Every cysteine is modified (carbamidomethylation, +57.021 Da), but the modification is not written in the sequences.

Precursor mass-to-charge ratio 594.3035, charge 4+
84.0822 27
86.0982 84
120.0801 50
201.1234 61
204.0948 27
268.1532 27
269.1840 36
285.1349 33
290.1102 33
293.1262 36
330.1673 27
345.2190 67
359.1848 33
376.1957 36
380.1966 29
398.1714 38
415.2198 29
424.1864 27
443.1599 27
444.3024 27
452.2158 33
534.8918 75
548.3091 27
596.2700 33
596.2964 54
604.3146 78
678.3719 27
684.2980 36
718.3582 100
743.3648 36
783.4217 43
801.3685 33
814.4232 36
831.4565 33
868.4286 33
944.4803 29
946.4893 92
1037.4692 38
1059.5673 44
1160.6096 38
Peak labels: 345.22 y3 +VAR | 604.31 y5 +CV | 718.36 y6 +N | 831.46 y7 +L | 946.49 y8 +D | 1059.57 y9 +L | 1160.61 y10 +T | 330.17 b3 +IES | 814.42 y7-NH3 | 86.10 L/I immonium
Putative peptide: IESSSPTVVEGQTLDLNCVVAR
Assignment confidence: high, 90%
Modifications: only the fixed ones
Elemental formula: C99H168N28O37S
Precursor mass error: +0.1 ppm
Explained intensity: 36%
Backbone bonds with an ion: 8 of 21
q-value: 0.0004
Source protein: Basement membrane-specific heparan sulfate proteoglycan core protein (HSPG2, P98160)
Position in protein: 2634-2655
Protein's organism: Homo sapiens
Stretches of unproven order: I1-S3, S4-Q12, C18-V19, V20-R22

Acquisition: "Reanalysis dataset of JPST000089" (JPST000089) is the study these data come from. Taxonomy: Homo sapiens. Peptides were identified with three search engines combined by a search-engine-independent score at 1% false discovery rate. Runs appear to be repeated analyses of one cell line without experimental groups. Peptides were produced with trypsin as the protease. Spectra from TripleTOF 5600.